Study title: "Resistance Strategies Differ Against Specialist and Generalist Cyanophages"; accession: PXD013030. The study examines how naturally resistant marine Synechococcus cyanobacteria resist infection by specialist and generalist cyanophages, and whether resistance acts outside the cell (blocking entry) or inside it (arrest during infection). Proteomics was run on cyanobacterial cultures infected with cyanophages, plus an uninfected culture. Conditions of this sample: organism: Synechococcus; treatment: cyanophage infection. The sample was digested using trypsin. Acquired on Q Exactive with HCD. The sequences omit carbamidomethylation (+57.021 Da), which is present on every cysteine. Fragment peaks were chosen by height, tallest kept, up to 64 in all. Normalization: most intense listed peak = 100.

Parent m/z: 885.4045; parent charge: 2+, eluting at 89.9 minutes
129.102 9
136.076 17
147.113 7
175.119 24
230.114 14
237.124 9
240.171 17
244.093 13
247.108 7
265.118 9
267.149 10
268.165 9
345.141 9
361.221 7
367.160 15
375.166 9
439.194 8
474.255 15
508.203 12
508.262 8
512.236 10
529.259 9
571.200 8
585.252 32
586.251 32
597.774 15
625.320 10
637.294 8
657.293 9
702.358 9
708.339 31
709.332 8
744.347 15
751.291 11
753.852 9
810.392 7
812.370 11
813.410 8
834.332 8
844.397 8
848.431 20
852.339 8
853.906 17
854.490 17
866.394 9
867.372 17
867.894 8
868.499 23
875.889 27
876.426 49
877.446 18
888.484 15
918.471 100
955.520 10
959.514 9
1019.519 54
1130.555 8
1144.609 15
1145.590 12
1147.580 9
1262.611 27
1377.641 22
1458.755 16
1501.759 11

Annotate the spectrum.
136.076	Imm-Y
175.119	y1
230.114	int. TQ
237.124	a2
244.093	int. QD
247.108	b2-H2O
265.118	b2
345.141	int. TQD
361.221	y3
375.166	b3-H2O
508.203	b4
508.262	y4
637.294	y5
708.339	y6
744.347	y13-H2O^2
751.291	b6
834.332	b7-H2O
852.339	b7
918.471	y8
955.520	y9-CH4SO
1019.519	y9
1130.555	y10-NH3
1147.580	y10
1262.611	y11
1377.641	y12

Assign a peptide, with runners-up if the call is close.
{"YTQDN[Deamidated]QTPIAEM[Oxidation]SVR": 0.98}